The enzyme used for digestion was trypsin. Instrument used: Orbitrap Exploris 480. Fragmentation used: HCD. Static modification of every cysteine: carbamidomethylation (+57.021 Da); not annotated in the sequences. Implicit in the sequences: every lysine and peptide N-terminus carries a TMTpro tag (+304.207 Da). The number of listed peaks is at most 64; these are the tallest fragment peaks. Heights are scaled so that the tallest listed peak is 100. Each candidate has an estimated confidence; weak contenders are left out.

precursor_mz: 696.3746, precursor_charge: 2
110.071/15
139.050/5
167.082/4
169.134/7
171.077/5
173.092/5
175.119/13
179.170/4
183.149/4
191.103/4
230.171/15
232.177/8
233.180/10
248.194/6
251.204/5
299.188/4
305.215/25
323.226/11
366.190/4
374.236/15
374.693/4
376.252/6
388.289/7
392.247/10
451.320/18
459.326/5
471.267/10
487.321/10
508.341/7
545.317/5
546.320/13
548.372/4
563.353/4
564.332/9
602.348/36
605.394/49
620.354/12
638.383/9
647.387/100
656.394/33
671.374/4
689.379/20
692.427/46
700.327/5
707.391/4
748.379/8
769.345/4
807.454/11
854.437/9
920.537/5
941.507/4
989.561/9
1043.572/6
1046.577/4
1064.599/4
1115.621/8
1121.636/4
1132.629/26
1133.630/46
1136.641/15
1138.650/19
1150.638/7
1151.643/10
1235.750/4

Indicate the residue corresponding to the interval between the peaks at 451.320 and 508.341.
The gap is 57.021, which matches glycine (G), residue mass 57.021.

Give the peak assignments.
451.320	y1
508.341	y2
605.394	y3
692.427	y4
807.454	y5
920.537	y6
700.327	b3
487.321	b2-H3PO4
602.348	b3-H3PO4
689.379	b4-H3PO4
769.345	b4-H2O
647.387	prec-H3PO4++
305.215	intact tag

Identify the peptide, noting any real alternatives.
#1 S(+79.97)LDSPGK	99%

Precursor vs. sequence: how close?
The m/z should be 696.3750 in theory, so the error is -0.6 ppm.